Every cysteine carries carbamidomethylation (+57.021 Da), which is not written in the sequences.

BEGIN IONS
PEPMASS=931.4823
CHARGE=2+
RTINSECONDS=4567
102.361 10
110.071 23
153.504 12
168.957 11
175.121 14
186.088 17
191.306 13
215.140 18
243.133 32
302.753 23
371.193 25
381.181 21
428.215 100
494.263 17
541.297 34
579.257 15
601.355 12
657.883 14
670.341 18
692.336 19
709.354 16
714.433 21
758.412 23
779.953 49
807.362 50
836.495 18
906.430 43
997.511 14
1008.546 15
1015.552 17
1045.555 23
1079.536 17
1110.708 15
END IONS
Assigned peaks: 381.181 = y3 | 494.263 = y4 | 709.354 = y6 | 1079.536 = y9 | 243.133 = b2 | 371.193 = b3 | 428.215 = b4 | 541.297 = b5 | 670.341 = b6 | 215.140 = a2 | 186.088 = internal QG
Match: [Formyl]-TLQGLEIELQSQLSM[Oxidation]K (prob. 45%) / [Formyl]-TIQGLEIELQSQLSM[Oxidation]K (prob. 45%)
These differ only by I and L, which have the same mass.
Observed mass: 1860.950 Da

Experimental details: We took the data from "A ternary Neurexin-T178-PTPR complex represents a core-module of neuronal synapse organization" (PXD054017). Species listed for the study: Mus musculus and Rattus norvegicus. Recorded for this sample: genotype: T178B knockdown (shRNA); treatment: affinity purification with anti-PTPRS; method: Q Exactive HF-X, HCD top25. Protease used: trypsin.